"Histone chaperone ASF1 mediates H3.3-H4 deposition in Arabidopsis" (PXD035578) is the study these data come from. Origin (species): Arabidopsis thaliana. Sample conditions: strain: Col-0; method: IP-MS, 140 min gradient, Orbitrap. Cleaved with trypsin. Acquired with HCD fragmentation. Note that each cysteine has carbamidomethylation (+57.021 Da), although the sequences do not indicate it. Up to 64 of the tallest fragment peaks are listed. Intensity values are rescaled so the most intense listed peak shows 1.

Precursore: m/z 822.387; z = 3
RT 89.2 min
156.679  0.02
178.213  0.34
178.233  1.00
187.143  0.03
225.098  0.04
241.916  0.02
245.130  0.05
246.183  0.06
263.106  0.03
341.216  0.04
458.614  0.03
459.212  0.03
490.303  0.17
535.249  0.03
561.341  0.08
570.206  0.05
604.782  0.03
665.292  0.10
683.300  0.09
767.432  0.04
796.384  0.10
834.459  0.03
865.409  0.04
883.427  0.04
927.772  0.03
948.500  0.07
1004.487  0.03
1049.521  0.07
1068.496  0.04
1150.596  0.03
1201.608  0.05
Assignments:
246.183	y2+ +VK
490.303	y4+ +PF
561.341	y5+ +A
834.459	y7+ +CL
948.500	y8+ +N
1150.596	y10+ +TT
225.098	b2+ +SH
683.300	b6+
796.384	b7+ +I
883.427	b8+ +S
1068.496	b10+ +NA
665.292	b6-H2O+
865.409	b8-H2O+
459.212	int(EDTI)
Sequence: SHEDTIISNASCTTNCLAPFVK
Match confidence: confident
Formula: C103H165N29O37S2
Theoretical neutral mass: 2464.1363 Da
Backbone bonds with an ion: 11 of 21
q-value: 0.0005
Measured neutral mass: 2464.139 Da
Termini: one end was not made by the enzyme